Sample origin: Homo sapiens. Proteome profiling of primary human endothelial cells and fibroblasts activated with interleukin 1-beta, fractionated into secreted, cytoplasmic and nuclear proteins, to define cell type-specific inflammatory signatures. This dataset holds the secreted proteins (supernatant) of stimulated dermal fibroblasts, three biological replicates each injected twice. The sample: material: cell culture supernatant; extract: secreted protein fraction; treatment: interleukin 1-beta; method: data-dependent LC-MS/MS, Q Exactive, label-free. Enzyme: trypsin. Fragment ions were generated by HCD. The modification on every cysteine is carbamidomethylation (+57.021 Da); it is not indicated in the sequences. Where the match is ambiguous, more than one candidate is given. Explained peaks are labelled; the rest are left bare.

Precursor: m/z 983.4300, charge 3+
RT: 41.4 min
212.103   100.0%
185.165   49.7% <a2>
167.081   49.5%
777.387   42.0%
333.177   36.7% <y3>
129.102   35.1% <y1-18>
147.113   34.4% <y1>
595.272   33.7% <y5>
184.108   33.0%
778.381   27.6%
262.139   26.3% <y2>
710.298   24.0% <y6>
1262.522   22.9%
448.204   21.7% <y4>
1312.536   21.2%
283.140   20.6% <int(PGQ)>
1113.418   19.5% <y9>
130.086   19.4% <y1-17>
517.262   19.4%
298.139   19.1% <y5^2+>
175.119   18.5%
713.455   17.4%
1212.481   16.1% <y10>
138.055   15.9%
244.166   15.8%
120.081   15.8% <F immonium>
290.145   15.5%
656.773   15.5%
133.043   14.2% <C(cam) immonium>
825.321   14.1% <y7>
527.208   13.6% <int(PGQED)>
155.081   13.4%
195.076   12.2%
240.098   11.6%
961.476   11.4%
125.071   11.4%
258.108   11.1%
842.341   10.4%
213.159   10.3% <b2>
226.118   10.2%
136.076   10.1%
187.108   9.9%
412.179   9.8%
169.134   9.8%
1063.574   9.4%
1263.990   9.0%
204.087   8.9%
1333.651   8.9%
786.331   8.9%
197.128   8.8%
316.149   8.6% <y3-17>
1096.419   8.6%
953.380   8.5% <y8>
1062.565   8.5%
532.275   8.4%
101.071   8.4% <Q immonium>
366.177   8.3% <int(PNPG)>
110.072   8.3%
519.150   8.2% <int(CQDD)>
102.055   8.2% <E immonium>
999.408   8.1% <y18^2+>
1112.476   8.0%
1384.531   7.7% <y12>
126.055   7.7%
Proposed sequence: LVPNPGQEDADRDGVGDVCQDDFDADK selected as M+1
Estimated probability: 90%
Alternative assignments: none close
Chemical formula: C120H183N35O50S
Intensity explained: 43%
Backbone bonds with an ion: 13 of 26
Taxon: Homo sapiens
Order taken from the database: L1-V2, P3-D9, A10-V15, G16-D17